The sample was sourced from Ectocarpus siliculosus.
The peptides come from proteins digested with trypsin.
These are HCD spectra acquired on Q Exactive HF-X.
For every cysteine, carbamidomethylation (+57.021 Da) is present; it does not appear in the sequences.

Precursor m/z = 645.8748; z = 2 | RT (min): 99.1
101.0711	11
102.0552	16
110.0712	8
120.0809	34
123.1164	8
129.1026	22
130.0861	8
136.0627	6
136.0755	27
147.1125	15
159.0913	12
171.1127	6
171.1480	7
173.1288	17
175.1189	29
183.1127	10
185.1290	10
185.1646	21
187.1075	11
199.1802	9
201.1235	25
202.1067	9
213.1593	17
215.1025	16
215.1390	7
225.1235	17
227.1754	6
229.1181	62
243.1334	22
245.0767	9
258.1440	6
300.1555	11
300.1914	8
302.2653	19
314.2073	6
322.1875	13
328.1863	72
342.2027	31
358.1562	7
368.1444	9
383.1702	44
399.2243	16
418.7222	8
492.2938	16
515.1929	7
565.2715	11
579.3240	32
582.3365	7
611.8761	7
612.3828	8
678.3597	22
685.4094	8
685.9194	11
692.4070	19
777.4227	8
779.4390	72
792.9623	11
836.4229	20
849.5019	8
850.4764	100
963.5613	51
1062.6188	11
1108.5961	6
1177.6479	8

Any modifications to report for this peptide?
No modifications to list.

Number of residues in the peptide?
Length: 12 residues.

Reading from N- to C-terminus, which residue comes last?
It is arginine (R).

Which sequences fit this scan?
IDVLASLSGIFR (secure, 99%)

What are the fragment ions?
175.1189 -> y1; 322.1875 -> y2; 492.2938 -> y4; 579.3240 -> y5; 692.4070 -> y6; 779.4390 -> y7; 850.4764 -> y8; 963.5613 -> y9; 1177.6479 -> y11; 229.1181 -> b2; 328.1863 -> b3; 201.1235 -> a2; 300.1914 -> a3; 171.1127 -> GI internal; 185.1290 -> LA internal; 185.1646 -> VL-28 internal; 187.1075 -> DV-28 internal; 213.1593 -> VL internal; 215.1025 -> DV internal; 258.1440 -> LSG internal; 399.2243 -> DVLA internal; 120.0809 -> Imm-F

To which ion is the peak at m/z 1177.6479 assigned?
The annotation at m/z 1177.6479 is y11, which stands for the last 11 residues (DVLASLSGIFR), charge 1+.

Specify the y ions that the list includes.
y1, y2, y4, y5, y6, y7, y8, y9 and y11.